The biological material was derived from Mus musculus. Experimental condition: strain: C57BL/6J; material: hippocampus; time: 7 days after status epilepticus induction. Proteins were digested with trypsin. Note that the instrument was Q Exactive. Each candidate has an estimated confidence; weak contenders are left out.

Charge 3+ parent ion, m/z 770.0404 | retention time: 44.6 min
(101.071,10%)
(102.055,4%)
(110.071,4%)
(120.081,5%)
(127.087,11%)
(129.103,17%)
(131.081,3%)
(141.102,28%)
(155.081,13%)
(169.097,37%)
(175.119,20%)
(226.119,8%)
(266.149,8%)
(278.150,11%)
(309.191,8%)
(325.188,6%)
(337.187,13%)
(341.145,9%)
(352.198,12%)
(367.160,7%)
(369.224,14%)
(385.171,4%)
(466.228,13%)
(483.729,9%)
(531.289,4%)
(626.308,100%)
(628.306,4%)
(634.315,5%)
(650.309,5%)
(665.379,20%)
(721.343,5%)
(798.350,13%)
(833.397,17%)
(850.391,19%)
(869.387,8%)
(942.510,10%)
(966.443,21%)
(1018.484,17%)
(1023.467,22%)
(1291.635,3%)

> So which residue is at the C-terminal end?
Arginine, symbol R.

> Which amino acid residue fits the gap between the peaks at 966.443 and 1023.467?
The peaks are 57.024 apart, matching glycine (G) with residue mass 57.021.

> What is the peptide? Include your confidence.
#1 APESPPAAEPAPAVGPAGDPC[+57.0215]PPR - 0.99

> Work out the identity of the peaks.
102.06 = imm(E), 127.09 = internal GP-CO, 141.10 = a2+, 155.08 = internal GP, 169.10 = b2+, 175.12 = y1+, 226.12 = internal GPA, 266.15 = internal PPA, 325.19 = internal PAVG, 337.19 = internal PPAA, 341.15 = internal PAGD, 352.20 = y3-NH3+, 367.16 = b4-H2O+, 369.22 = y3+, 385.17 = b4+, 466.23 = internal PPAAE, 483.73 = y9++, 626.31 = y5+, 650.31 = b7+, 721.34 = b8+, 798.35 = y7+, 850.39 = b9+, 869.39 = y8+, 966.44 = y9+, 1018.48 = b11+, 1023.47 = y10+

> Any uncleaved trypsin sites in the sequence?
No missed cleavages.

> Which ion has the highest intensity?
The signal at m/z 626.308 is annotated y5+: the last 5 residues (PCPPR), charge 1+.